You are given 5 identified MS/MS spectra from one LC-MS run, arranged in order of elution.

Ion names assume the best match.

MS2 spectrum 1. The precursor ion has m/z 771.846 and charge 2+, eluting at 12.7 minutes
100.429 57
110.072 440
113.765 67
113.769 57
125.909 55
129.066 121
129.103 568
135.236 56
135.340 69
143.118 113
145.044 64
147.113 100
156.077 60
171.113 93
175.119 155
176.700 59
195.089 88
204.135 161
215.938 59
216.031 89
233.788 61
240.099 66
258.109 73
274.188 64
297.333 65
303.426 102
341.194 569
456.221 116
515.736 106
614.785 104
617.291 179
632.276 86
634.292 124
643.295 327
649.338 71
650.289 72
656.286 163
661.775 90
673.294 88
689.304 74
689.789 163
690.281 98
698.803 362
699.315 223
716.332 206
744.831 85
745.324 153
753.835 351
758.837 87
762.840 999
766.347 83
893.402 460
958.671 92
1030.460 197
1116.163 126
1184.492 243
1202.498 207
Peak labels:
- 762.840: precursor-H2O 2+
- 341.194: y3
- 129.103: y1-H2O
- 893.402: y8
- 110.072: immonium H
- 643.295: y12 2+
- 1184.492: b11-H2O
- 699.315: y6
- 1202.498: b11
- 1030.460: y9
- 689.789: b13-H2O 2+
- 204.135: y2
- 634.292: y12-H2O 2+
- 456.221: y4
- 515.736: y9 2+
- 614.785: y11 2+
- 147.113: y1
- 690.281: b7-NH3
- 661.775: b12-NH3 2+
- 195.089: int HG
- 632.276: b6-H2O
- 689.304: b7-H2O
- 258.109: b2
- 650.289: b6
- 240.099: b2-H2O
Interpretation: EQGPTHGHGWDHGK
Certainty: almost certain, 99%
PTMs: none
Chemical formula: C66H91N23O21
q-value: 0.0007

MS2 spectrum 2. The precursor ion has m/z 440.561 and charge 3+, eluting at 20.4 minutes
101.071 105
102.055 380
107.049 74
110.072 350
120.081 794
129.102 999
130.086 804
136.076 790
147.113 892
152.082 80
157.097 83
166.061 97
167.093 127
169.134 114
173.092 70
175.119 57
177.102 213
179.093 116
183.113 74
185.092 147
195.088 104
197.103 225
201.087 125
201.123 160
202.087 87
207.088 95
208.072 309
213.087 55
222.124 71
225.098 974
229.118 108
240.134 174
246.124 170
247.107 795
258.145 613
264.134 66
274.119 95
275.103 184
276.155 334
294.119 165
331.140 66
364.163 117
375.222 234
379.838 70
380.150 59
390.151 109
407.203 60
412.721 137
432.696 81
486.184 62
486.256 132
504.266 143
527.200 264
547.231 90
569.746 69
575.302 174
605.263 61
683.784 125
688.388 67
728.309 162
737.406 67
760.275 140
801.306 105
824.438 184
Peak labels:
- 110.072: immonium H
- 824.438: y8
- 185.092: a2
- 412.721: y8 2+
- 737.406: y7
- 175.119: y1
- 213.087: b2
Interpretation: DPSPVSGPAHLSR
Certainty: highly likely, 90%
PTMs: none
Chemical formula: C56H90N18O19
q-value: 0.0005

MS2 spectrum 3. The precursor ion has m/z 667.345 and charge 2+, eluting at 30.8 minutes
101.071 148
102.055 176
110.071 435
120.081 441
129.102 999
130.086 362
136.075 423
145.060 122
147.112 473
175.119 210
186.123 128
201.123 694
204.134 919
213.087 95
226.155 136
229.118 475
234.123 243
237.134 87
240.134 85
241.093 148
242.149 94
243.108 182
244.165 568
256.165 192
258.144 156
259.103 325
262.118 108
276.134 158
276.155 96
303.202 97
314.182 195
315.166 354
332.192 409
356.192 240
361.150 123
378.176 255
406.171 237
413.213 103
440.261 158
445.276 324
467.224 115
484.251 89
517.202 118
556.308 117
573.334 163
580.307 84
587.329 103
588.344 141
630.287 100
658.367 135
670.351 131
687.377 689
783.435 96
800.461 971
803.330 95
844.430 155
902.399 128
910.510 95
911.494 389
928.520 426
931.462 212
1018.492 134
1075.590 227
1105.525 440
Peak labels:
- 129.102: y1-H2O
- 800.461: y7
- 204.134: y2
- 687.377: y6
- 147.112: y1
- 120.081: immonium F
- 928.520: y8
- 332.192: y3
- 911.494: y8-NH3
- 130.086: y1-NH3
- 315.166: y3-NH3
- 259.103: b3
- 445.276: y4
- 378.176: a4
- 234.123: int NF-CO
- 356.192: int QLN
- 406.171: b4
- 1075.590: y9
- 314.182: y3-H2O
- 243.108: int NQ
- 573.334: y5
- 276.134: int FQ
- 241.093: b3-H2O
- 101.071: immonium Q
- 670.351: y6-NH3
- 186.123: y2-H2O
- 145.060: b2
- 517.202: b5-NH3
- 556.308: y5-NH3
- 262.118: int NF
- 630.287: b6-NH3
- 783.435: y7-NH3
- 242.149: int QL
- 484.251: int QLNQ
Interpretation: GSNFQLNQLQGK
Certainty: almost certain, 99%
PTMs: none
Chemical formula: C57H92N18O19
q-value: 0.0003

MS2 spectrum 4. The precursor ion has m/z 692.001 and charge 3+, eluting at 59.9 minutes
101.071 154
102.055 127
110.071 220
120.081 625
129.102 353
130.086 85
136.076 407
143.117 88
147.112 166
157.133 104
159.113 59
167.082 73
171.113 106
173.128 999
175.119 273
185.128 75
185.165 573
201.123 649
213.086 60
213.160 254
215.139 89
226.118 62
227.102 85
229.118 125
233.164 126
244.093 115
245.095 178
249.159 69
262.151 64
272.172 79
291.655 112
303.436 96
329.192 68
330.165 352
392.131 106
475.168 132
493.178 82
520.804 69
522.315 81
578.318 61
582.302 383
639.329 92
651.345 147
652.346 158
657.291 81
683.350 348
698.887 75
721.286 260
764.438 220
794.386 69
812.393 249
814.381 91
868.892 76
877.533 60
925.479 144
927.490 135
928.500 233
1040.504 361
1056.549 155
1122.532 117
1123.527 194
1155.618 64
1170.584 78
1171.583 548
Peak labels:
- 173.128: a2
- 201.123: b2
- 120.081: immonium F
- 136.076: immonium Y
- 582.302: y4
- 1040.504: y8
- 330.165: b3
- 683.350: y5
- 175.119: y1
- 721.286: int PM[Oxidation]M[Oxidation]TLD
- 812.393: y6
- 245.095: int PM[Oxidation]
- 925.479: y7
- 102.055: immonium E
- 229.118: int VE
- 291.655: y4 2+
- 392.131: int PM[Oxidation]M[Oxidation]
- 814.381: y13-H2O 2+
- 215.139: int TL
- 493.178: int PM[Oxidation]M[Oxidation]T
- 794.386: y6-H2O
Interpretation: TVEVPM[Oxidation]M[Oxidation]TLDLETPYFR
Certainty: almost certain, 99%
PTMs: oxidation on M6 and oxidation on M7
Chemical formula: C92H144N20O30S2
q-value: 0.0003

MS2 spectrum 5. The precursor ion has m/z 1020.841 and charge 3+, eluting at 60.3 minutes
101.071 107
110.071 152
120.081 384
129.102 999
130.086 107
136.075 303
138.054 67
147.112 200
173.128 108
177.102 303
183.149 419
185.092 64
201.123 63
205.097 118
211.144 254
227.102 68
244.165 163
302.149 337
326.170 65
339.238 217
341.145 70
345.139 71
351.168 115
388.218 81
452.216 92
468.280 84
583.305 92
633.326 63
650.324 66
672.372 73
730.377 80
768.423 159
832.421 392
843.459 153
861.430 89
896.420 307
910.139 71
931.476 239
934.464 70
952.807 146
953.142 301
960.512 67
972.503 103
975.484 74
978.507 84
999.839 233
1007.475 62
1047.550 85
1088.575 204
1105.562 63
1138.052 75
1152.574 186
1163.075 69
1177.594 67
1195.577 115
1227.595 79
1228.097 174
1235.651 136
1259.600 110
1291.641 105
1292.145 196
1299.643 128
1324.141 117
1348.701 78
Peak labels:
- 129.102: y1-H2O
- 832.421: y8-CH4SO
- 120.081: immonium F
- 302.149: b3
- 896.420: y8
- 177.102: a2
- 953.142: y25 3+ iso1
- 339.238: int PIK
- 1088.575: y11-CH4SO
- 147.112: y1
- 1152.574: y11
- 1228.097: y22-CH4SO 2+ iso1
- 952.807: y25 3+
- 1235.651: y12-CH4SO
- 1299.643: y12
- 205.097: b2
- 351.168: y3
- 1259.600: y22 2+
- 130.086: y1-NH3
- 101.071: immonium Q
- 583.305: int PIKED
- 452.216: y4
- 1047.550: b9
- 468.280: int PIKE
- 388.218: y4-CH4SO
- 730.377: int PIKEDF
- 1227.595: y22-CH4SO 2+
- 975.484: y18-CH4SO 2+
- 672.372: b6
- 345.139: int EQS
- 934.464: b8
- 960.512: y9-CH4SO
- 650.324: y12 2+
- 1007.475: y18 2+
Interpretation: GFPIKEDFLEQSEQLFGAKPM[Oxidation]SLTGM[Oxidation]K
Certainty: highly likely, 90%
PTMs: oxidation on M21 and oxidation on M26
Chemical formula: C137H214N32O43S2
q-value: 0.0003

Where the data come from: Peptides were produced with trypsin as the protease. MS used: Q Exactive HF-X.